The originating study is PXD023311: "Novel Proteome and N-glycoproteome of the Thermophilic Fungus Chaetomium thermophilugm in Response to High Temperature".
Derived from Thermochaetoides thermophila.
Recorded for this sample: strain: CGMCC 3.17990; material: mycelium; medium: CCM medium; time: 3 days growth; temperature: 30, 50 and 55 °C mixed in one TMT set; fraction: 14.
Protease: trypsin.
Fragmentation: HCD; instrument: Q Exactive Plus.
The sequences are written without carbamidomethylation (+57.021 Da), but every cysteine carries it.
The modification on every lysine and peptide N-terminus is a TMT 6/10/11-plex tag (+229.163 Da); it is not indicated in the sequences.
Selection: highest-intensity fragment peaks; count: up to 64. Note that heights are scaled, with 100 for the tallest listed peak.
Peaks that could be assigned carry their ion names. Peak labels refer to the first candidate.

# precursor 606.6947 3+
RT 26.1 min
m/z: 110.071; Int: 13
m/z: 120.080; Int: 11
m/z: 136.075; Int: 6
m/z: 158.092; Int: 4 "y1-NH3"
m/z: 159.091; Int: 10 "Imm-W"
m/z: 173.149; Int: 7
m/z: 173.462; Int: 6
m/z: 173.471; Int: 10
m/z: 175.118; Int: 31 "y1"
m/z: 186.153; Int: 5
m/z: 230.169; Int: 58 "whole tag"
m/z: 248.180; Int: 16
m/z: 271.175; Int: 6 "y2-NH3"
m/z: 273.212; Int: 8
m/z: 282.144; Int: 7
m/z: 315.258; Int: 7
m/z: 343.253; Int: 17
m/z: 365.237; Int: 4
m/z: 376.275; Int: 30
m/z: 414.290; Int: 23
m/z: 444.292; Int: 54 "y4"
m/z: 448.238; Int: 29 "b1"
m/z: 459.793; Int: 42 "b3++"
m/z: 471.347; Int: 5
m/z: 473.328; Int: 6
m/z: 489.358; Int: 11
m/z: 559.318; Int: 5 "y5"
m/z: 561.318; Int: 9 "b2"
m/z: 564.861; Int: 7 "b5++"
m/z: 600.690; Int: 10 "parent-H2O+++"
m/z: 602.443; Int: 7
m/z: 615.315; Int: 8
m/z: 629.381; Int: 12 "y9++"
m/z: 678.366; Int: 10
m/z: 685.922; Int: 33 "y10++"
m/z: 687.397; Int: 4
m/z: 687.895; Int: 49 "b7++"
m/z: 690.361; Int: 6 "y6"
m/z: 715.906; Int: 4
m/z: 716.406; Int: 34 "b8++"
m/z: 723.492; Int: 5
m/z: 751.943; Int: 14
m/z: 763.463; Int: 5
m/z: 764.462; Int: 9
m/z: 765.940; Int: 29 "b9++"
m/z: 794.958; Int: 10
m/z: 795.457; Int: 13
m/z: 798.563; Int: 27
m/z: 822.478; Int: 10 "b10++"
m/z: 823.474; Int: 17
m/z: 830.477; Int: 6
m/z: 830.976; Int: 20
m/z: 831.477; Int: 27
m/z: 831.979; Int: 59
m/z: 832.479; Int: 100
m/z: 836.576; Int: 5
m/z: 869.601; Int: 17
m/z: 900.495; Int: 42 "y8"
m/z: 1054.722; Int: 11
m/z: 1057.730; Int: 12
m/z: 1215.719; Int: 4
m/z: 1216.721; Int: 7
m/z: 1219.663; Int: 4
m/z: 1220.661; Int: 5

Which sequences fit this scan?
1. W[Dioxidation]LKPLMDGVIR | very likely

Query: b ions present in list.
b1, b2, b3, b5, b7, b8, b9 and b10.